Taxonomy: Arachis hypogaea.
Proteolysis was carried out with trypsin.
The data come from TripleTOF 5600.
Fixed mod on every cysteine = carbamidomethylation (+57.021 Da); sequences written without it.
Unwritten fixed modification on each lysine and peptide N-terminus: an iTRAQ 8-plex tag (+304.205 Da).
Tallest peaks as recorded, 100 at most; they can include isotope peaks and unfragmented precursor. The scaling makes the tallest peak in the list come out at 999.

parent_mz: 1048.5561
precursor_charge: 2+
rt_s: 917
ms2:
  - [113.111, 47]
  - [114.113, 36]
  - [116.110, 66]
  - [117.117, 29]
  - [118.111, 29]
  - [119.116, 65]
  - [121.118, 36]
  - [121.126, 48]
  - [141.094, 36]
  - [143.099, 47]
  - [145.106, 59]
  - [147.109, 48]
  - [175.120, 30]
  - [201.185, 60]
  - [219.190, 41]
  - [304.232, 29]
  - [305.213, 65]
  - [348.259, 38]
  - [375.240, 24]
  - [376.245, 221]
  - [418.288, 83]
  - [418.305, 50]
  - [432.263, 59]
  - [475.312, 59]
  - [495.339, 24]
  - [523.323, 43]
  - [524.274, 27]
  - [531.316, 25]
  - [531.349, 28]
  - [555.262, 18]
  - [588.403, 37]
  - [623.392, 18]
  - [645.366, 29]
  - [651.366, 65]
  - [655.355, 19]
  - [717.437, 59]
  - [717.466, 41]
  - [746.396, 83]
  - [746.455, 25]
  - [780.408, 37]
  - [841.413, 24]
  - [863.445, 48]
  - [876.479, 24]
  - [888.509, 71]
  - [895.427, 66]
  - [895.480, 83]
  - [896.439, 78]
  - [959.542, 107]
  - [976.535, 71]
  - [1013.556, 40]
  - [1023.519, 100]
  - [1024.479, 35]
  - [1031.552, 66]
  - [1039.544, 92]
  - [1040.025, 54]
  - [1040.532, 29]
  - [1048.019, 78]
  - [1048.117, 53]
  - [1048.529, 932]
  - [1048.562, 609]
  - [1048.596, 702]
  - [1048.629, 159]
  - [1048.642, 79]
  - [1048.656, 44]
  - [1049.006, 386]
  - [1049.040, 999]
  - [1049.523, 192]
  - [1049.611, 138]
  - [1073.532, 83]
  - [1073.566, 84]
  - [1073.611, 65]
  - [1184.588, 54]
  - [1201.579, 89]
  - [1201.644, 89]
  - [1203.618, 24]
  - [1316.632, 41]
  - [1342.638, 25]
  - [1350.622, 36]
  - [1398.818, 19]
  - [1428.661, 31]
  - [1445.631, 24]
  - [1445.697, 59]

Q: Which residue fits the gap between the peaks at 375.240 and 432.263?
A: That is a gap of 57.023, so it matches glycine (G) (residue mass 57.021).

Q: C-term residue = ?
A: Arginine, R.

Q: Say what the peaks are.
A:
y1 +R	175.120
y3 +SI	375.240
y4 +G	432.263
y5 +V	531.316
y6 +N	645.366
y10	1073.566
y12 +DQ	1316.632
y13 +E	1445.697
b1 +A	376.245
b2 +F	523.323
b3 +Q	651.366
b4 +E	780.408
b6 +DQ	1023.519
b9 +PTE	1350.622
y11-NH3	1184.588
y13-NH3	1428.661
b8-H2O	1203.618
a1	348.259
a3	623.392
parent-H2O^2	1039.544
parent-NH3^2	1040.025
parent^2	1048.529
cleaved tag	305.213
tag reporter	113.111
tag reporter	114.113
tag reporter	116.110
tag reporter	117.117
tag reporter	118.111
tag reporter	119.116
tag reporter	121.118
parent-NH3^2 13C	1040.532

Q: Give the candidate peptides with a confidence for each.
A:
* AFQEDQPTETNVGSIR	almost certain, 99%

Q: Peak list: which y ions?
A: y1, y3, y4, y5, y6, y10, y12 and y13.

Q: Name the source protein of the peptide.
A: Uncharacterized protein (Ahy_B05g079543, A0A444ZA72), residues 605 to 620.

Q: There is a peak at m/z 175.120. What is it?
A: m/z 175.120 is y1: the last residue (R), charge 1+.

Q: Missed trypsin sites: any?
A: None.